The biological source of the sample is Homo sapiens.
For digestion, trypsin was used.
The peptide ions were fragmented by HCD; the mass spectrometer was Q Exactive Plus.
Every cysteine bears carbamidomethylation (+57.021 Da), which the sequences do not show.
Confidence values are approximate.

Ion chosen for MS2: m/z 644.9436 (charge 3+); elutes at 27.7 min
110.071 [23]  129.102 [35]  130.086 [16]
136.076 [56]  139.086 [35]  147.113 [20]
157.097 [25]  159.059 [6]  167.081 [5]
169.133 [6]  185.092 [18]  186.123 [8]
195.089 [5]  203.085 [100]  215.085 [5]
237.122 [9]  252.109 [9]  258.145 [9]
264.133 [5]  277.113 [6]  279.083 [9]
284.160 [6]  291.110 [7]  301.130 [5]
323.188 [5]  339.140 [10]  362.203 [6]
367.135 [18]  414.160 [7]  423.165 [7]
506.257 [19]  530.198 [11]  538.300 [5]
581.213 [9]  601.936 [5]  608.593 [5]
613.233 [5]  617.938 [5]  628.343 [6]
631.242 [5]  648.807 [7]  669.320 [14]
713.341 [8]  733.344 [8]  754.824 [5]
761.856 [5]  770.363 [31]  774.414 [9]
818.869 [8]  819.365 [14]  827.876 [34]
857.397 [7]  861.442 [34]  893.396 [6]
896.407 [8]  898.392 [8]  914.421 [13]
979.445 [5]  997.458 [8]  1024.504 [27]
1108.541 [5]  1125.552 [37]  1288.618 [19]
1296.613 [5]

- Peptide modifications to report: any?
  Yes, this peptide carries oxidation on M1 and deamidation on N3.

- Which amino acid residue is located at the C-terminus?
  Lysine, written K.

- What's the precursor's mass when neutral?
  Evaluating 3 × (m/z − 1.00728) gives 1931.809 Da.

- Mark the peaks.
  147.113 = y1, 323.188 = y5 2+, 774.414 = y6, 861.442 = y7, 1024.504 = y8, 1125.552 = y9, 1288.618 = y10, 713.341 = y11 2+, 770.363 = y13 2+, 827.876 = y14 2+, 893.396 = y15 2+, 279.083 = b2, 129.102 = y1-H2O, 130.086 = y1-NH3, 258.145 = y2-H2O, 628.343 = y5-NH3, 733.344 = y12-NH3 2+, 761.856 = y13-NH3 2+, 818.869 = y14-H2O 2+, 819.365 = y14-NH3 2+, 215.085 = b2-CH4SO, 581.213 = b6-CH4SO, 195.089 = internal GH, 252.109 = internal GGH, 301.130 = internal HY, 367.135 = internal N(deam)GGH, 110.071 = imm H, 136.076 = imm Y

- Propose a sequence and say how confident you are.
  - M(ox)MN(deam)GGHYTYSENRVEK - very likely, 85%
- MM(ox)N(deam)GGHYTYSENRVEK - long shot, 15%

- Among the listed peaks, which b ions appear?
  b2.

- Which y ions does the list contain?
  y1, y5, y6, y7, y8, y9, y10, y11, y13, y14 and y15.

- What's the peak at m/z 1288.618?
  mz=1288.618; ion=y10; description=the last 10 residues (YTYSENRVEK), charge 1+